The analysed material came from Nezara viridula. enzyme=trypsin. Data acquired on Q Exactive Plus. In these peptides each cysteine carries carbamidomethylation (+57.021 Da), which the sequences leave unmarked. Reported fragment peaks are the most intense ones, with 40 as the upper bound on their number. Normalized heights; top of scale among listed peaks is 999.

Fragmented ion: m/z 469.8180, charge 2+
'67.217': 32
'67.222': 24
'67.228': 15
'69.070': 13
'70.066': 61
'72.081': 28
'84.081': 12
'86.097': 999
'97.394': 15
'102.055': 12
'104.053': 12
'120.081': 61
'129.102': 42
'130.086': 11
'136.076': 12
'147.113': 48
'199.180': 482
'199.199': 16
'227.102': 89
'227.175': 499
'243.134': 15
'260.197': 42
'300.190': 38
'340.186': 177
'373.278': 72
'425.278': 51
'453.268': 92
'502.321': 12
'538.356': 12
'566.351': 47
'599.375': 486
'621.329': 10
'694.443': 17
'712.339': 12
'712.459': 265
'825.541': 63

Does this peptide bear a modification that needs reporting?
Negative.

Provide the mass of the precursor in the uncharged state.
Neutral mass = 2 × (m/z − 1.00728) = 937.621 Da.

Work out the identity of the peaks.
147.113 -> y1 +K | 260.197 -> y2 +L | 373.278 -> y3 +L | 502.321 -> y4 +E | 599.375 -> y5 +P | 300.190 -> y5++ | 712.459 -> y6 +I | 825.541 -> y7 +L | 227.175 -> b2 +IL | 566.351 -> b5 +IPE | 129.102 -> y1-H2O | 130.086 -> y1-NH3 | 694.443 -> y6-H2O | 199.180 -> a2 | 538.356 -> a5 | 227.102 -> internal-PE | 243.134 -> internal-EL | 340.186 -> internal-IPE | 453.268 -> internal-LIPE | 70.066 -> P immonium | 84.081 -> K-NH3 immonium | 86.097 -> L/I immonium | 102.055 -> E immonium

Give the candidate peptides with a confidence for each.
ILIPELLK
Probability: 99%

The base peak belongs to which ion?
The peak at m/z 86.097 belongs to L/I immonium, i.e. the immonium ion of leucine or isoleucine.

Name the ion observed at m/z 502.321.
What appears at m/z 502.321 is y4, namely the last 4 residues (ELLK), charge 1+.